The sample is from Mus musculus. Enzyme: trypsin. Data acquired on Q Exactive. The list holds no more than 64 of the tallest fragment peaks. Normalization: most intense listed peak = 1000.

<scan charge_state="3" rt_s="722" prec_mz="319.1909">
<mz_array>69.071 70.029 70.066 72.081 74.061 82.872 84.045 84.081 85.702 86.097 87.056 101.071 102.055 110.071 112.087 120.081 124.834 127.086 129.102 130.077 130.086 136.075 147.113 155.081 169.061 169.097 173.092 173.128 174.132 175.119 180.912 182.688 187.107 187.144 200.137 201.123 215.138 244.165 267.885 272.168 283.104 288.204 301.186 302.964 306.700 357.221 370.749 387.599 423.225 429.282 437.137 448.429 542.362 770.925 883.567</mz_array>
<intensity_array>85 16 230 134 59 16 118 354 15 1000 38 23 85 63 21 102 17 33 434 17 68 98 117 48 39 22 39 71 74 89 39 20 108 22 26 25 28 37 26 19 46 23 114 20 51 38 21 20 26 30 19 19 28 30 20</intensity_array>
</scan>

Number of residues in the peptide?
Length: 9 residues.

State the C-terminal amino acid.
K (lysine).

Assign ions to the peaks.
- 147.113: y1 +K
- 74.061: y1++
- 244.165: y2 +P
- 301.186: y3 +G
- 429.282: y4 +K
- 542.362: y5 +L
- 357.221: y7++ +GN
- 129.102: y1-H2O
- 130.086: y1-NH3
- 215.138: a2
- 70.066: imm. P
- 84.045: imm. E-H2O
- 84.081: imm. K-NH3
- 86.097: imm. L/I
- 87.056: imm. N
- 102.055: imm. E

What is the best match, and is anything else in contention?
IEGNLKGPK - 0.99

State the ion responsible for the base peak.
m/z 86.097, ion imm. L/I, the immonium ion of leucine or isoleucine.